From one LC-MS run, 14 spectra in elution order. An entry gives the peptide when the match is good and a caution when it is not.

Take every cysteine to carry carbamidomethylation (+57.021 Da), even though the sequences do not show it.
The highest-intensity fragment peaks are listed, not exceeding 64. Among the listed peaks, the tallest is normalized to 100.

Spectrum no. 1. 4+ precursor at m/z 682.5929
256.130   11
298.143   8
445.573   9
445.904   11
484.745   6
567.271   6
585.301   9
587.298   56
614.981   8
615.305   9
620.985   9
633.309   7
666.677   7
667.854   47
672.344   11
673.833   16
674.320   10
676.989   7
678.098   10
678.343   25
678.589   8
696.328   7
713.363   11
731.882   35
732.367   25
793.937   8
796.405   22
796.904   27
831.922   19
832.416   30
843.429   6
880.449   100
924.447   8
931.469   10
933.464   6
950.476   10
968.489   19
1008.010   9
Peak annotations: y16²⁺ (880.449); y16³⁺ (587.298); y11²⁺ (667.854); y13²⁺ (731.882); y14²⁺ iso1 (796.904); parent-NH3⁴⁺ (678.343); y14²⁺ (796.405); b9 (968.489); y15²⁺ (831.922); internal PGT (256.130); b6 (713.363); y19³⁺ (672.344); y11³⁺ iso1 (445.904); b9-H2O (950.476); parent-H2O⁴⁺ (678.098); y19²⁺ (1008.010); y11³⁺ (445.573); b5 (585.301); y17³⁺ (620.985); internal PAE (298.143); parent-NH3⁴⁺ iso1 (678.589); b6-NH3 (696.328); b12²⁺ (633.309); b9²⁺ (484.745)
Assignment: AEKQQQPGTPAEGAPQQEQAQRPPR (probable)
Modifications: none
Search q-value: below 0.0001
Residues whose order the peaks leave open: A1-Q5, P7-G8, G13-A14, P15-R25

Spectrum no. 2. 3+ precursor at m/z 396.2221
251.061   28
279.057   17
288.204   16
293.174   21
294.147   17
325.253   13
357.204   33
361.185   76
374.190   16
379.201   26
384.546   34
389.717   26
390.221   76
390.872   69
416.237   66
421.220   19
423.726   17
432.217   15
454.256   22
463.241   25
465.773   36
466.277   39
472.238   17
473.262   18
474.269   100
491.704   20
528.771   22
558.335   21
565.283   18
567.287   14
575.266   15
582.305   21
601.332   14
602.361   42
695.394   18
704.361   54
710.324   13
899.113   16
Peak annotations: y4 (474.269); y3 (361.185); parent-H2O³⁺ (390.221); y7²⁺ (416.237); y5 (602.361); y8²⁺ iso1 (466.277); y8²⁺ (465.773); b6²⁺ (357.204); y5-NH3²⁺ (293.174); b6-H2O (695.394); b5-H2O (567.287)
Assignment: QQVTQKLEGR (confident)
Modifications: none
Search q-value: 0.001
Residues whose order the peaks leave open: T4-Q5, E8-R10

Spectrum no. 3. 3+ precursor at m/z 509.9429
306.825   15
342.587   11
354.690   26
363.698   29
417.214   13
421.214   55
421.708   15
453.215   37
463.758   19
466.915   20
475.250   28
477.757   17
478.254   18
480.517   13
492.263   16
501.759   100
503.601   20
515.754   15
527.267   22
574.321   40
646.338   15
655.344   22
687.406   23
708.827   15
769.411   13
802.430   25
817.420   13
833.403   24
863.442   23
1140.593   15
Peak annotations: b8²⁺ (421.214); y5 (574.321); b7²⁺ (363.698); y4 (475.250); b7-H2O²⁺ (354.690); y7 (802.430); y6 (687.406); b6 (655.344); b5 (527.267); b9²⁺ iso1 (478.254); b9²⁺ (477.757)
Assignment: GTRPDKADLVAQEK (probable)
Modifications: none
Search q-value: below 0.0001
Residues whose order the peaks leave open: G1-D5, A11-K14

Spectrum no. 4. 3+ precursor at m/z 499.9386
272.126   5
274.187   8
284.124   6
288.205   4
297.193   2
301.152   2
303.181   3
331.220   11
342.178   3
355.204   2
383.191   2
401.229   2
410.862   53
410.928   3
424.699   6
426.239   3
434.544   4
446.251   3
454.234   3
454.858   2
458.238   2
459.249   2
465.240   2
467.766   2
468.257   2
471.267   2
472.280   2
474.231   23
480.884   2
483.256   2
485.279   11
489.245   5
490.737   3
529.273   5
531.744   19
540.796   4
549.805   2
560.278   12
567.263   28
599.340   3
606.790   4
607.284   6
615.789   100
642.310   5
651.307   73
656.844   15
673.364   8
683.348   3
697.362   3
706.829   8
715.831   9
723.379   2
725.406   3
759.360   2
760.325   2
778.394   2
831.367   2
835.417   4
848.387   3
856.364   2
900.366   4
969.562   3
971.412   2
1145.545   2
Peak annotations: y12²⁺ (656.844); y5 (560.278); y9²⁺ (485.279); y6 (673.364); b3-NH3 (284.124); y4 (489.245); y5-NH3²⁺ (272.126); y10-H2O²⁺ (540.796); y9 (969.562); y11²⁺ (599.340); y2 (303.181); b7 (697.362); b3 (301.152); b4-NH3 (383.191); y10²⁺ (549.805); y7²⁺ (401.229)
Assignment: GKDVEPAKLAGEQR (confident)
Modifications: none
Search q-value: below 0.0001
Residues whose order the peaks leave open: G1-K2, P6-A7, G11-E12, Q13-R14

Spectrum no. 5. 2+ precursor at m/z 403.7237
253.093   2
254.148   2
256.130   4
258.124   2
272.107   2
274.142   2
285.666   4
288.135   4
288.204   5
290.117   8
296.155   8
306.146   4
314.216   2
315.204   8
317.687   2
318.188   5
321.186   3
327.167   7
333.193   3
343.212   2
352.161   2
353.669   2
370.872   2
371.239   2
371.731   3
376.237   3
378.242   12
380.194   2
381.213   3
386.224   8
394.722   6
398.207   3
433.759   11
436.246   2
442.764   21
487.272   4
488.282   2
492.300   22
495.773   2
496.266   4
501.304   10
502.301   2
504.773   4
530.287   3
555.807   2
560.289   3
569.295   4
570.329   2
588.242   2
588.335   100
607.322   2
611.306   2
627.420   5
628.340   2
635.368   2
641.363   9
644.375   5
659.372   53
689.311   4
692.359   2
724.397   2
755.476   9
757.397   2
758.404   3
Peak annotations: y6 (588.335); y7 (659.372); y5 (501.304); y7-H2O (641.363); y3 (315.204); parent-H2O²⁺ (394.722); y6-H2O²⁺ (285.666); b3 (306.146); internal SAP (256.130); b3-H2O (288.135); y7-H2O²⁺ (321.186); internal SVS (274.142); y6-H2O (570.329)
Assignment: FASVSAPK (probable)
Modifications: none
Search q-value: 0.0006
Residues whose order the peaks leave open: V4-S5, A6-K8

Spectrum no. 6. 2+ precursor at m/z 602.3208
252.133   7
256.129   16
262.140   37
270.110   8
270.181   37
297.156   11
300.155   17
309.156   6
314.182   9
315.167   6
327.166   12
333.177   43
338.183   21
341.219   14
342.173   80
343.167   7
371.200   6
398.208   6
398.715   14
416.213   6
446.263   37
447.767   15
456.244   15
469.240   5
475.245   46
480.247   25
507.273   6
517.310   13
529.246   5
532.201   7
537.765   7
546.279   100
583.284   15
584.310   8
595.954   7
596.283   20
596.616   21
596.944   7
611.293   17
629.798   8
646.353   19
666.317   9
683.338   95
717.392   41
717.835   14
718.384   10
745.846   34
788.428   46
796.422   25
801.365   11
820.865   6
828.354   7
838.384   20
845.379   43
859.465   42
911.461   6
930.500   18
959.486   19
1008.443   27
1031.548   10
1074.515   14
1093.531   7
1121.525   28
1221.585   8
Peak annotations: y8 (788.428); y9 (859.465); y7 (717.392); y6 (646.353); y10 (930.500); b3-H2O (256.129); y5 (517.310); b4-H2O (327.166); y11 (1031.548); b5 (416.213); y11-H2O²⁺ (507.273); y6-NH3²⁺ (315.167); b5-H2O (398.208); b6-H2O (469.240)
Assignment: ATTAAAAEAALSR (confident)
Modifications: none
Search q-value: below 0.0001
Residues whose order the peaks leave open: A1-T2, A9-R13
Probable co-eluting peptide: KGQGPDFDYLHAHYR (3+), giving b3 (314.182); y2 (338.183); y3 (475.245); y4 (546.279); b6 (583.284); y5 (683.338); y6 (796.422); b8 (845.379); y7 (959.486); b9 (1008.443); y8 (1074.515); b10 (1121.525); y9 (1221.585)

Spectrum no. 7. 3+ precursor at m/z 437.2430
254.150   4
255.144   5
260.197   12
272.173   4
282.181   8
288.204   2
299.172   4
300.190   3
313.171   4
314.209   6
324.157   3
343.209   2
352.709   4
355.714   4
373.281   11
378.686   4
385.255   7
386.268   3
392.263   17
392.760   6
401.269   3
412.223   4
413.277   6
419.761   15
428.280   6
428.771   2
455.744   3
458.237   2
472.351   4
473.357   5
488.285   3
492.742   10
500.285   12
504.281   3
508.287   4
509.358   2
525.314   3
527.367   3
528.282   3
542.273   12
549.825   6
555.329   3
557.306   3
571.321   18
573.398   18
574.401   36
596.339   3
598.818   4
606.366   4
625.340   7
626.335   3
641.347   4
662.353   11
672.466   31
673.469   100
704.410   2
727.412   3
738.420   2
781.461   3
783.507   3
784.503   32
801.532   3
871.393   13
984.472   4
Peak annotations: y7 (871.393); y9²⁺ (542.273); y8²⁺ (492.742); y6²⁺ (378.686); y8 (984.472); y10²⁺ (598.818); y4 (504.281); y2 (288.204)
Assignment: ILVIDDHDTLR (probable)
Modifications: none
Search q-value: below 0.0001
Residues whose order the peaks leave open: D6-H7, D8-T9, L10-R11
Probable co-eluting peptide: AQVTVLLK (2+), giving y2 (260.197); b3 (299.172); y3 (373.281); y4 (472.351); y5 (573.398); y6 (672.466)

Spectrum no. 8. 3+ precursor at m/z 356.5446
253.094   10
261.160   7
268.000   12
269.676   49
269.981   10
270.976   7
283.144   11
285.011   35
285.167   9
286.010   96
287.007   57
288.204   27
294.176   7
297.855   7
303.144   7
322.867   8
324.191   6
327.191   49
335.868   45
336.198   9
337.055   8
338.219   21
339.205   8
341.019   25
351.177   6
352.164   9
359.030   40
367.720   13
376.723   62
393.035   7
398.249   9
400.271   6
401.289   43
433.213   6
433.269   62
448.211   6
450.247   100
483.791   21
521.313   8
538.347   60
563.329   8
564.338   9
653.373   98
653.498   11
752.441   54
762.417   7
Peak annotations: y5 (653.373); y7²⁺ (433.269); y6²⁺ (376.723); y4 (538.347); y6 (752.441); y5²⁺ (327.191); y4²⁺ (269.676); y3 (401.289); y2 (288.204); y8²⁺ (483.791); y6-H2O²⁺ (367.720); internal DH (253.094); internal VDH (352.164); y4-NH3 (521.313); y4-NH3²⁺ (261.160); b7-H2O (762.417)
Assignment: TTLVDHLLR (confident)
Modifications: none
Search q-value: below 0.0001
Residues whose order the peaks leave open: L8-R9

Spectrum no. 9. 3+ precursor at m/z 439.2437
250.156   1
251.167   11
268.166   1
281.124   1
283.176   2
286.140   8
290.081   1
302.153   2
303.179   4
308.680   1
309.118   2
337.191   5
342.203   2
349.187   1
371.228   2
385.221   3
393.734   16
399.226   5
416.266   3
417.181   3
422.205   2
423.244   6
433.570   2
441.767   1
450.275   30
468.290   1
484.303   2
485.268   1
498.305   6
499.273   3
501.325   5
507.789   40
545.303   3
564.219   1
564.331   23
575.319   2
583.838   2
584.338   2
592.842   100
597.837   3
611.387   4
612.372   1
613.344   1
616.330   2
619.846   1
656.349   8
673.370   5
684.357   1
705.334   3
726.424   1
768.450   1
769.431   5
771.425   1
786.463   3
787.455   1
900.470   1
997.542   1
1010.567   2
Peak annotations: y11²⁺ (592.842); y9²⁺ (507.789); y8²⁺ (450.275); y10²⁺ (564.331); y7²⁺ (393.734); y4²⁺ (251.167); internal GLD (286.140); y6-NH3 (656.349); y6²⁺ (337.191); y7-NH3 (769.431); y4 (501.325); internal GLDI (399.226); y6 (673.370); y7-NH3²⁺ (385.221); y7 (786.463); y9-NH3²⁺ (499.273); b4 (417.181); b3 (302.153); parent-NH3³⁺ (433.570); y11-H2O²⁺ iso1 (584.338); y4-NH3 (484.303); internal LDI (342.203); y11-H2O²⁺ (583.838); y5²⁺ (308.680); y7-H2O (768.450); y9-NH3 (997.542); y8-NH3²⁺ (441.767)
Assignment: MGLDILGDAVRR (confident)
Modifications: none
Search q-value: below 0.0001
Residues whose order the peaks leave open: A9-R12

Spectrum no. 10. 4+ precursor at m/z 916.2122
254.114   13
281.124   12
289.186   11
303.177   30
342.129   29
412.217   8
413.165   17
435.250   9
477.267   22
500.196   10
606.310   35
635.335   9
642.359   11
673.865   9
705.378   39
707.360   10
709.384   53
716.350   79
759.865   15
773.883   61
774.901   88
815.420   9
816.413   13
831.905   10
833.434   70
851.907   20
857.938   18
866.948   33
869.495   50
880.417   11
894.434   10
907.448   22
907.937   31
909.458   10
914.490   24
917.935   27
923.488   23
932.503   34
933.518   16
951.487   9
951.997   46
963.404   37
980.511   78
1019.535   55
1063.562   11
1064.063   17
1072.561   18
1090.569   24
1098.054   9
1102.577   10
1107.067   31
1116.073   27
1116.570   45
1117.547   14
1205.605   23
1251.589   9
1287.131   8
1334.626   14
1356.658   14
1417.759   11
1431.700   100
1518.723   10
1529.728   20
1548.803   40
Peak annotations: y14 (1431.700); b14²⁺ (774.901); y14²⁺ (716.350); b19²⁺ (980.511); y8 (833.434); y10 (1019.535); b13²⁺ (709.384); b18²⁺ (951.997); b22²⁺ iso1 (1116.570); b14 (1548.803); y7 (705.378); y6 (606.310); y9 (932.503); b16²⁺ (866.948); b22-H2O²⁺ (1107.067); internal PED (342.129); b22²⁺ (1116.073); y9-H2O (914.490); y11 (1090.569); y12 (1205.605); b17²⁺ (923.488); y5 (477.267); y17²⁺ (851.907); b21²⁺ (1072.561); b16-H2O²⁺ (857.938); internal PEDA (413.165); y15²⁺ (759.865); y13 (1334.626); b27-H2O²⁺ (1356.658); y8-NH3 (816.413); y3 (289.186); b13 (1417.759); y18²⁺ (880.417); y15 (1518.723); internal PEDAS (500.196); b12²⁺ (673.865); y8-H2O (815.420); internal PSLGG (412.217)
Assignment: ALLPSHMRPTELAMPSLGGPSSPEDASVQVESTAAK (confident)
Modifications: none
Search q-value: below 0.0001
Residues whose order the peaks leave open: A1-L12, P15-S16, P20-S21, S32-T33, A34-K36

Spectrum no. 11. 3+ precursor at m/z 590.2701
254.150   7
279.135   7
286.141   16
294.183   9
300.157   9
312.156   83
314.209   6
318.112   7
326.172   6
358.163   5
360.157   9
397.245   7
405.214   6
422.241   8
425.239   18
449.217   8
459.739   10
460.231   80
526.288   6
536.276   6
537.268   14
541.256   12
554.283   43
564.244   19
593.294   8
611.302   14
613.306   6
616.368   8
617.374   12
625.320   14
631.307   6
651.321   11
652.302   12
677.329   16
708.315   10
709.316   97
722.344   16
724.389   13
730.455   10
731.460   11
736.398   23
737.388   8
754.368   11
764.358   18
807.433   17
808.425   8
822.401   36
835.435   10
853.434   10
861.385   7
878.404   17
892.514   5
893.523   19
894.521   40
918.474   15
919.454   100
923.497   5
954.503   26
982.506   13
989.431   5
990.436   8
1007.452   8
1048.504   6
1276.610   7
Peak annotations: y5 (564.244); y7 (764.358); y8 (878.404); y6 (677.329); y4 (449.217); y9 (1007.452); y9-NH3 (990.436); y8-NH3 (861.385); b3 (314.209); b6 (631.307); b6-H2O (613.306); y9-H2O (989.431)
Assignment: TVLMDAMENSLDNGMK (probable)
Modifications: none
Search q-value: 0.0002
Residues whose order the peaks leave open: T1-L3, M4-A6, N13-K16
Probable co-eluting peptide: EAVPVDLEPLGNDQFK (3+), giving y2 (294.183); b3 (300.157); y3 (422.241); y4 (537.268); b6 (611.302); b7 (724.389); b8 (853.434); y8 (918.474)

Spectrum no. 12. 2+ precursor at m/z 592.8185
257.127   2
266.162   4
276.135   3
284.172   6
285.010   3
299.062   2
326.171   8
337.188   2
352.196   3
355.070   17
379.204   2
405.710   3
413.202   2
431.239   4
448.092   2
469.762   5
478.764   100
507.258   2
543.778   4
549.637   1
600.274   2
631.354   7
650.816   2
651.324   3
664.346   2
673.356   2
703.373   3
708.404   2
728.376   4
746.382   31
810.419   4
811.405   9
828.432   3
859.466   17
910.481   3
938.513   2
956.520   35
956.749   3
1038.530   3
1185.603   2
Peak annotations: y8²⁺ (478.764); y8 (956.520); y6 (746.382); y7 (859.466); b3 (326.171); y5 (631.354); y2 (284.172); y8-H2O²⁺ (469.762); y2-H2O (266.162); y3 (431.239); y6-H2O (728.376); b9 (1038.530); y8-H2O (938.513); internal PIDSLF (673.356); internal PIDS (413.202)
Assignment: DLPIDSLFHK (confident)
Modifications: none
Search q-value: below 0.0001
Residues whose order the peaks leave open: D1-L2, S6-L7

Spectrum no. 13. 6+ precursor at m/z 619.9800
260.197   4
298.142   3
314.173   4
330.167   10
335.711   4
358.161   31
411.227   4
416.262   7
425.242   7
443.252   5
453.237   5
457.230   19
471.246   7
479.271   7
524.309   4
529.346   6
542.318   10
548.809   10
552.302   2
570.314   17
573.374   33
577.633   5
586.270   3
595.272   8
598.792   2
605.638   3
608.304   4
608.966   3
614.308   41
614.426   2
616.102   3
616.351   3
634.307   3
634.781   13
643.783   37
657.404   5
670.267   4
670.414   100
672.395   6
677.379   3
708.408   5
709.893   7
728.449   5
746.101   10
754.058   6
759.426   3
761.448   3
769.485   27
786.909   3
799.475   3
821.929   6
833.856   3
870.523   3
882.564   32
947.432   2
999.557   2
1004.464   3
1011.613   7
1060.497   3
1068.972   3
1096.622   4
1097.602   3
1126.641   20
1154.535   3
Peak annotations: y10²⁺ (548.809); y3 (416.262); y4 (529.346); y6 (728.449); y5 (657.404); y10 (1096.622); b3 (314.173); y7 (799.475); y8 (870.523); y9 (999.557)
Assignment: AIEVDPTEAEAHRDAALCQLELGEPEAAAQLLQR (probable)
Modifications: only the fixed ones
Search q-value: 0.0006
Residues whose order the peaks leave open: A1-E3, V4-E24, L32-R34

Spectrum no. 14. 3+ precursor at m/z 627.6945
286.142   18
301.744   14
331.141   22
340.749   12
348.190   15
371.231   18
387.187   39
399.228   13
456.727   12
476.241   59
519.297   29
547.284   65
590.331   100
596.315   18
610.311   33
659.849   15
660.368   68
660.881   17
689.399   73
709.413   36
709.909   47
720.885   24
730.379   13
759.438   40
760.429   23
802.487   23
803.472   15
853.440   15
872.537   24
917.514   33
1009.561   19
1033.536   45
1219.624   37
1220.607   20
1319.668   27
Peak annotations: y8 (660.368); y7 (547.284); y6 (476.241); y9 (759.438); y10 (872.537); b10 (1009.561); a4 (371.231); y4 (348.190); b4 (399.228)
Assignment: EAVVTLEGPLLVLAGAGSGK (possible); EAVVTIEGPLLVLAGAGSGK (possible)
Probable co-eluting peptide: LQVEHPVTEWVTGLDLVAMQIK (4+), giving y4 (519.297); y5 (590.331); y6 (689.399); y7 (802.487); y8 (917.514); b9 (1033.536)

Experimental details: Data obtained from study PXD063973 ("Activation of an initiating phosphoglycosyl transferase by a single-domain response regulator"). Biological source: Myxococcus xanthus DK 1622. The sample: strain: DK1622 background; material: cells. Protein digestion was performed with trypsin. Instrument = Orbitrap Exploris 480; fragmentation = HCD.